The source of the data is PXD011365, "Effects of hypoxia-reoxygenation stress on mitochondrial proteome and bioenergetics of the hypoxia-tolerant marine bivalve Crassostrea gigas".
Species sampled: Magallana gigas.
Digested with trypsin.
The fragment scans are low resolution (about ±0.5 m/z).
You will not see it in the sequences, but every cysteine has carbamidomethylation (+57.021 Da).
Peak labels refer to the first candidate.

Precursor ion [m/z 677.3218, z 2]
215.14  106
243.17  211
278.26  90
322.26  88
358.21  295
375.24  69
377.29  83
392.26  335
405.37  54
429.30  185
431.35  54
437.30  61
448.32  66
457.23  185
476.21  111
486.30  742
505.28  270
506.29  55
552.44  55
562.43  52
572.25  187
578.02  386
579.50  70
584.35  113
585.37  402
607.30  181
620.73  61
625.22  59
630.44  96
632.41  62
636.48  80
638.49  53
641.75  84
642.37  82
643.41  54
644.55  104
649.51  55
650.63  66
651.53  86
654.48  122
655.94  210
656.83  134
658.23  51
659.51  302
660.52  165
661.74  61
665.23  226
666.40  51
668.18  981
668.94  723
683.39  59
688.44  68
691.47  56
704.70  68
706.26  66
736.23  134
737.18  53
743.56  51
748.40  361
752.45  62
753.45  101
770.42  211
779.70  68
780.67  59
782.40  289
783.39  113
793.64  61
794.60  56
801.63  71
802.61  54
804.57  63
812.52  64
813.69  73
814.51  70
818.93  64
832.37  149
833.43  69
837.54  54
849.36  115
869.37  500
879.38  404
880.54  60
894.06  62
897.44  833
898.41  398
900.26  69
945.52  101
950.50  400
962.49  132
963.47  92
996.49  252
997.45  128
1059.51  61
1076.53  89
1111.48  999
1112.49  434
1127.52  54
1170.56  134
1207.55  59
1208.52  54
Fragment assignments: 278.26 = y2; 392.26 = y3; 505.28 = y4; 782.40 = y6; 897.44 = y7; 996.49 = y8; 1111.48 = y9; 243.17 = b2; 358.21 = b3; 457.23 = b4; 572.25 = b5; 849.36 = b7; 962.49 = b8; 1076.53 = b9; 1207.55 = b10; 375.24 = y3-NH3; 832.37 = b7-NH3; 945.52 = b8-NH3; 1059.51 = b9-NH3; 215.14 = a2; 429.30 = a4; 506.29 = y4 13C; 783.39 = y6 13C; 833.43 = b7-NH3 13C; 898.41 = y7 13C; 963.47 = b8 13C; 997.45 = y8 13C; 1112.49 = y9 13C; 1208.52 = b10 13C
Sequence: LEDVDNYLNMK
Probability: 0.99
Modified residues: none; Backbone bonds with an ion: 8 of 10; Precursor neutral mass: 1352.629 Da; Order not shown by the fragments: L1-E2, N6-Y7